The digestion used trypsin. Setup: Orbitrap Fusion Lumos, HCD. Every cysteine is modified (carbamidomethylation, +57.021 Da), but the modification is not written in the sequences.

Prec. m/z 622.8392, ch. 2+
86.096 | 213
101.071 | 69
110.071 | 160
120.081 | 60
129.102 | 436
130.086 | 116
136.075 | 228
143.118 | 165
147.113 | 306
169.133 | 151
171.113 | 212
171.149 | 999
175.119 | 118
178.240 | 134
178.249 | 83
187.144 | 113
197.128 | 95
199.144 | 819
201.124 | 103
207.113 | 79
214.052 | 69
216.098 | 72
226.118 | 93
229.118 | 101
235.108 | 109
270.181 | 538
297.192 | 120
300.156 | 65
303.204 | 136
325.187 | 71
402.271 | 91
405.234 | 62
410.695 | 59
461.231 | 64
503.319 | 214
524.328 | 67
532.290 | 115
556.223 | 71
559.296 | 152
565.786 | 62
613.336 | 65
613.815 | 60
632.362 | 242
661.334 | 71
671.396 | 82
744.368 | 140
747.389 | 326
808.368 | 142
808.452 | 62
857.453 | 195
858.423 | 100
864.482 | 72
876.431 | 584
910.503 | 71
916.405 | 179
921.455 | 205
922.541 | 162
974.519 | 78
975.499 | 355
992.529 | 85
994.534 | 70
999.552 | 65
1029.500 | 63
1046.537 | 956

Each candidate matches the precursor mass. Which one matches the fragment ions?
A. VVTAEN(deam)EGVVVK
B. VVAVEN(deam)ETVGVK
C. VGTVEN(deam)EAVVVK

B - VVAVEN(deam)ETVGVK.

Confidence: 99%
Peak assignments: 129.102: y1-H2O+ | 130.086: y1-NH3+ | 143.118: internal VA-CO | 147.113: y1+ | 171.113: internal VA | 171.149: a2+ | 199.144: b2+ | 201.124: internal TV | 229.118: internal VE | 270.181: b3+ | 300.156: internal AVE | 303.204: y3+ | 402.271: y4+ | 503.319: y5+ | 632.362: y6+ | 747.389: y7+ | 858.423: y8-H2O+ | 876.431: y8+ | 975.499: y9+ | 1029.500: y10-NH3+ | 1046.537: y10+